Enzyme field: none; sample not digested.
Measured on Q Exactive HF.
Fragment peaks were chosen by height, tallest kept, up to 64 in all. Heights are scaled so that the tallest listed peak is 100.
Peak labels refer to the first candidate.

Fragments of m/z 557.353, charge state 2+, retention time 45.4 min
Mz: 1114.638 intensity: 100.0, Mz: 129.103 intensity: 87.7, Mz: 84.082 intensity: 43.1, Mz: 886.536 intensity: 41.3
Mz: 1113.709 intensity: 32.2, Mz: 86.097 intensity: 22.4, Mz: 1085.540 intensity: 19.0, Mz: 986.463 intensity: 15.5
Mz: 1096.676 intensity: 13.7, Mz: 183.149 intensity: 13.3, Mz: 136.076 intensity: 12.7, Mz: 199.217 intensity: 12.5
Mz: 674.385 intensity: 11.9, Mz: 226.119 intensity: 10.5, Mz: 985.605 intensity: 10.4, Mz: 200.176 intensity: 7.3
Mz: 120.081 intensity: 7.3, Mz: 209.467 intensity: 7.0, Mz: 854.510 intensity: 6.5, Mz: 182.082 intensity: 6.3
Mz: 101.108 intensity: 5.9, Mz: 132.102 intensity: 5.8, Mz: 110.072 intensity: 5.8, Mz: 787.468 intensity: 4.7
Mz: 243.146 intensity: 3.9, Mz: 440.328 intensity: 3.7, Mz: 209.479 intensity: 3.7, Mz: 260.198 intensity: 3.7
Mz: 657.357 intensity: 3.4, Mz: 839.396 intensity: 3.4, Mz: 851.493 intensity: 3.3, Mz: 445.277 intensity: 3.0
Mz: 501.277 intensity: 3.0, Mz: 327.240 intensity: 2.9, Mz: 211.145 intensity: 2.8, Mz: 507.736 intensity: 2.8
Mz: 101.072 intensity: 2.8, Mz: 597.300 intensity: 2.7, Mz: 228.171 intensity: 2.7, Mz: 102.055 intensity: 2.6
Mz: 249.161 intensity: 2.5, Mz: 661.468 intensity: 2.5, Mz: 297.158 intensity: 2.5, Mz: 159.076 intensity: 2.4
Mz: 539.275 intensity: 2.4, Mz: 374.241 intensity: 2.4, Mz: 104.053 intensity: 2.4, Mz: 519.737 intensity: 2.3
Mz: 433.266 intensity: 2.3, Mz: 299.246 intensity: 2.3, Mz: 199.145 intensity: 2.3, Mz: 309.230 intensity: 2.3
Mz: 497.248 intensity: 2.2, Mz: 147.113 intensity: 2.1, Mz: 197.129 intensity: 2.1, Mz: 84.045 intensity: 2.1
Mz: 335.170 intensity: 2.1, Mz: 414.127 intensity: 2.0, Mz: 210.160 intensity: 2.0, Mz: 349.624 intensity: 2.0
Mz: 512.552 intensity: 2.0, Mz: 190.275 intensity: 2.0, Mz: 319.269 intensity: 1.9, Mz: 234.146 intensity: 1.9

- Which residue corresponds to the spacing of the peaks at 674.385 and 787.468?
  With a residue mass of 113.084, leucine or isoleucine (L/I) matches the gap of 113.083.

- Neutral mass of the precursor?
  1112.691 Da, where the mass equals 2 times (m/z − 1.00728).

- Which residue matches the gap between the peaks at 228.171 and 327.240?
  It works out to 99.069, which fits valine (V) (residue mass 99.068).

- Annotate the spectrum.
  imm(K-17) (84.082); y8 (886.536); imm(L/I) (86.097); y6 (674.385); y9 (985.605); a2 (200.176); b8 (854.510); a1 (101.108); y1 (132.102); y7 (787.468); b4 (440.328); y2 (260.198); y6-17 (657.357); y4 (445.277); b3 (327.240); b2-17 (211.145); imm(Q) (101.072); b2 (228.171); y3 (374.241); a3 (299.246); b3-18 (309.230); imm(Q-17) (84.045); b2-18 (210.160)

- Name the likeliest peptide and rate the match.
  1. KVVLTQANKL, probability 0.99

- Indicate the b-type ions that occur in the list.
  b2, b3, b4 and b8.